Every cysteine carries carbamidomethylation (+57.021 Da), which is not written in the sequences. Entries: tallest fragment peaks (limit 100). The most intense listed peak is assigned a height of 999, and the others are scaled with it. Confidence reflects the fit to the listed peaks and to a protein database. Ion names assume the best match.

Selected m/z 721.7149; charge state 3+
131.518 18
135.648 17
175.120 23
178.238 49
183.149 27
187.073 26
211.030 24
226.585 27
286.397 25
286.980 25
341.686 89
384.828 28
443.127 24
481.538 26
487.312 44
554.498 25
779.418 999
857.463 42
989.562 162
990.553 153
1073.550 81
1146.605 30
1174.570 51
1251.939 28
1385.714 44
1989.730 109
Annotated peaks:
- y1, 175.120
- y7++, 341.686
- y8, 779.418
- b9, 857.463
- y10, 989.562
- b11, 1073.550
Rank 1: SPRPPPPAGSETPIPPANPAGR
Chance of being right: 90%
Monoisotopic mass: 2162.1232 Da
Precursor mass error: -0.2 ppm
Bond coverage: 6 of 21
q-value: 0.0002
Neutral mass: 2162.123 Da

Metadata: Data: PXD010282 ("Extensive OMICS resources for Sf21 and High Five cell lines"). Species in the dataset: Spodoptera frugiperda and Trichoplusia ni. Sample conditions: strain: High Five; material: cells; extract: tryptic peptides, high pH reversed-phase prefractionated; method: MaxQuant Andromeda peak list, HCD FTMS. Digestion protease: trypsin. These are deconvoluted peaks, so an ion of higher charge, the precursor included, can appear at its 1+ m/z.